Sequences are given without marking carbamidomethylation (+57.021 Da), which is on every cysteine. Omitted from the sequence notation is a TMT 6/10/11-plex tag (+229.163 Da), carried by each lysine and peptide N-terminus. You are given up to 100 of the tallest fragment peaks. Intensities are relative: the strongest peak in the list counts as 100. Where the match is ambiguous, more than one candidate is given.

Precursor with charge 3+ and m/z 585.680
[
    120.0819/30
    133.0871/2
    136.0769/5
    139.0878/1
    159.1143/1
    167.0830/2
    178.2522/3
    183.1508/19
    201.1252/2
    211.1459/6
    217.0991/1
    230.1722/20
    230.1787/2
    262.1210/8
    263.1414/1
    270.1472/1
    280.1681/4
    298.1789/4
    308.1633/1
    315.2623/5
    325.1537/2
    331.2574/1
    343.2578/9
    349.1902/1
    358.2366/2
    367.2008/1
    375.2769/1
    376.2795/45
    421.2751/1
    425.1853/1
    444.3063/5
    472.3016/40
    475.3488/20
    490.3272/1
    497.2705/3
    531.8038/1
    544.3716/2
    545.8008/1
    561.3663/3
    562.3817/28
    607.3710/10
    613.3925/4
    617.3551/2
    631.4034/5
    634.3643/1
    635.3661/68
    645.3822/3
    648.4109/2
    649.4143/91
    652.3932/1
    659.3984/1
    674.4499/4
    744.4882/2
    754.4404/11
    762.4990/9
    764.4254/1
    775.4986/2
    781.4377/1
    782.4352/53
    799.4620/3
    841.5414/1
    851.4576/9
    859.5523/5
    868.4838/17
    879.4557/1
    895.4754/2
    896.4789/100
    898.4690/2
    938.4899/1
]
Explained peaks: 896.4789 (b5+) | 649.4143 (y4+) | 635.3661 (b3+) | 782.4352 (b4+) | 376.2795 (y1+) | 472.3016 (b2+) | 120.0819 (F immonium) | 562.3817 (y3+) | 475.3488 (y2+) | 230.1722 (whole tag) | 183.1508 (internal PL-CO) | 868.4838 (a5+) | 754.4404 (a4+) | 607.3710 (a3+) | 762.4990 (y5+) | 343.2578 (b1+) | 262.1210 (internal FN) | 211.1459 (internal PL) | 136.0769 (Y immonium) | 444.3063 (a2+) | 315.2623 (a1+) | 631.4034 (y4-H2O+) | 859.5523 (y6+) | 280.1681 (internal PLS-H2O) | 298.1789 (internal PLS) | 617.3551 (b3-H2O+) | 744.4882 (y5-H2O+) | 544.3716 (y3-H2O+) | 201.1252 (internal LS) | 421.2751 (y6-H2O++) | 764.4254 (b4-H2O+) | 841.5414 (y6-H2O+) | 879.4557 (b5-NH3+) | 425.1853 (internal YFN)
Best hit: LEYFNPLSSVK (prob. 99%)
PTMs: only the fixed ones
Formula: C77[13C]8H133N15[15N]2O22
Monoisotopic mass: 1754.0020 Da
Explained intensity: 90%
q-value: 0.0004
Protein: cysteine synthase (Dhaf_1149, B8G0Z3)
Residues: 37-47
Protein's organism: Desulfitobacterium hafniense
Observed mass: 1754.018 Da
Order taken from the database: none

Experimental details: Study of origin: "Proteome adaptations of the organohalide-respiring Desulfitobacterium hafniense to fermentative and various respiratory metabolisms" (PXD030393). Biological source: Desulfitobacterium hafniense DCB-2. The peptides come from proteins digested with trypsin. Spectra were acquired by HCD fragmentation; the instrument was Orbitrap Fusion Lumos.